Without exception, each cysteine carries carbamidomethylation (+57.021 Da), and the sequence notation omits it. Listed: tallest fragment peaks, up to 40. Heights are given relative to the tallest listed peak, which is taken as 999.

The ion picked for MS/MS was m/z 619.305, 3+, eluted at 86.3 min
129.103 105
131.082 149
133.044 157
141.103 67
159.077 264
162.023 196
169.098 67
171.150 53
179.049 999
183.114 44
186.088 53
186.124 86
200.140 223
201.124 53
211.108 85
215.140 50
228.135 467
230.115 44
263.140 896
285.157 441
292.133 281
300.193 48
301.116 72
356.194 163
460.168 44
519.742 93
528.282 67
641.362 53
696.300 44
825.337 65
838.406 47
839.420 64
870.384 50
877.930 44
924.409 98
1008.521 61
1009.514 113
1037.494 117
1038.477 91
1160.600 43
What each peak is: 179.049 -> y1+ +C; 292.133 -> y2+ +L; 1160.600 -> y10+; 877.930 -> y16++; 159.077 -> b2+ +TG; 230.115 -> b3+ +A; 460.168 -> b5+ +DD; 696.300 -> b7+ +VH; 825.337 -> b8+ +E; 924.409 -> b9+ +V; 1037.494 -> b10+ +L; 839.420 -> b16++; 131.082 -> a2+; 285.157 -> internal GQV; 301.116 -> internal DGQ; 133.044 -> immonium C(cam)
Best candidate: TGADDVHEVLKDGQVLC
Probability correct: 99%
Close rivals: none in contention
Modified residues: only the fixed ones | Chemical formula: C77H126N22O29S | Theoretical neutral mass: 1854.8782 Da | Bonds covered: 10 of 16 | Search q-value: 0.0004 | Protein: Transgelin (NEMVEDRAFT_v1g161196, A7RPC0) | Residues: 47-63

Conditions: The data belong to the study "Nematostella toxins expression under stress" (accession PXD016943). Taxon: Nematostella vectensis. Recorded for this sample: material: whole polyps (3 females pooled); strain: North Carolina population; treatment: control (20 °C, normal conditions). The protease used was trypsin. Precursors were fragmented using HCD; instrument: Q Exactive.